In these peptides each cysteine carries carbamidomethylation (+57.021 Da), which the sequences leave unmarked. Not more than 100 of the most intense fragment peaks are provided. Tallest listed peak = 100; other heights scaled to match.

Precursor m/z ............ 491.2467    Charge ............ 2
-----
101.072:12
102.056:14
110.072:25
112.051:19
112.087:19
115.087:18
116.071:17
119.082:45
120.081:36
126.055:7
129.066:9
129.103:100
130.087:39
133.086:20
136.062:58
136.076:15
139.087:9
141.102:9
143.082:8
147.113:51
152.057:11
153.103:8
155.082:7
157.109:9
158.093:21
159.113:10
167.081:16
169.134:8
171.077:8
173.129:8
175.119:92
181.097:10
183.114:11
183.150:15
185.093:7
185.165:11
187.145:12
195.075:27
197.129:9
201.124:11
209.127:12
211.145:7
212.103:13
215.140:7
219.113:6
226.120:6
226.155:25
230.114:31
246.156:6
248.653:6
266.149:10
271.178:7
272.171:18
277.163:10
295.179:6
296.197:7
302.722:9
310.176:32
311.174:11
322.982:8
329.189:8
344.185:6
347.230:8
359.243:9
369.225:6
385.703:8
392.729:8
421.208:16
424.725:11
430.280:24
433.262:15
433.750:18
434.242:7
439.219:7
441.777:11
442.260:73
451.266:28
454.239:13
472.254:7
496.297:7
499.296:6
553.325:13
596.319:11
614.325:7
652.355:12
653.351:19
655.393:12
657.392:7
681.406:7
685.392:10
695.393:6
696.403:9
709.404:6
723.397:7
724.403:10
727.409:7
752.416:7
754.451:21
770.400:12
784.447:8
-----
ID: RLS[+79.9663]DAALR, very high, 99%
Mods: phosphorylation on S3; Elemental formula: C37H69N14O15P; Matched intensity: 19%; Protein: Uncharacterized protein (NCU04425, Q7RZ49); Position in protein: 201-208; Protein's organism: Neurospora crassa
Peak identities: [(112.087, "Imm-R-NH3"), (157.109, "y1-H2O"), (158.093, "y1-NH3"), (175.119, "y1"), (271.178, "y2-NH3"), (359.243, "y3"), (430.280, "y4"), (442.260, "precursor-H3PO4++"), (454.239, "b4-H3PO4"), (596.319, "b6-H3PO4"), (614.325, "y6-H3PO4"), (709.404, "b7-H3PO4"), (727.409, "y7-H3PO4")]

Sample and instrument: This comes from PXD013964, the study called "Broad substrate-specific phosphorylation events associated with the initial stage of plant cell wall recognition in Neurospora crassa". The sample analysed here came from Neurospora crassa. Sample conditions: strain: FGSC 2489; genotype: wild type; medium: Vogel's salts, pre-grown on 2% sucrose; treatment: D-xylose; dose: 2 mM; time: 2 minute; extract: IMAC phosphopeptide enrichment. Proteins were subjected to digestion with trypsin. Measurements were performed with Q Exactive as the instrument.